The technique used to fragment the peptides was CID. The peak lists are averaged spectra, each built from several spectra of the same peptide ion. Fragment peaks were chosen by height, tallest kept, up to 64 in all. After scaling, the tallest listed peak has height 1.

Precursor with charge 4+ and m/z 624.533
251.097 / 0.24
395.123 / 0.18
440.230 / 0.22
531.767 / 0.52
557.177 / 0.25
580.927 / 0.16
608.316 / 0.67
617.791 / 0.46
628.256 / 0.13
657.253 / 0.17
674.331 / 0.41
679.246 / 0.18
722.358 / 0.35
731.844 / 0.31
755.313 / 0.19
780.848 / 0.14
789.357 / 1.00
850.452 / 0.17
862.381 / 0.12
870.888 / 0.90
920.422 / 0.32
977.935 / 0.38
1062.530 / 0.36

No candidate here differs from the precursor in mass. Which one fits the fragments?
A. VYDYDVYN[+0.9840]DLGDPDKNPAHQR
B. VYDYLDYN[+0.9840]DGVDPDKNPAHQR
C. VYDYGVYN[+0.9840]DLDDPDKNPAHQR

A.

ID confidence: secure, 99%
Peak labels: y3 = 440.230, y5 = 608.316, y6 = 722.358, y7 = 850.452, y9 = 1062.530, y9++ = 531.767, y11++ = 617.791, y12++ = 674.331, y13++ = 731.844, y14++ = 789.357, y15++ = 870.888, y15+++ = 580.927, y16++ = 920.422, y17++ = 977.935, b6 = 755.313, y14-NH3++ = 780.848, y15-NH3++ = 862.381, internal YDYD = 557.177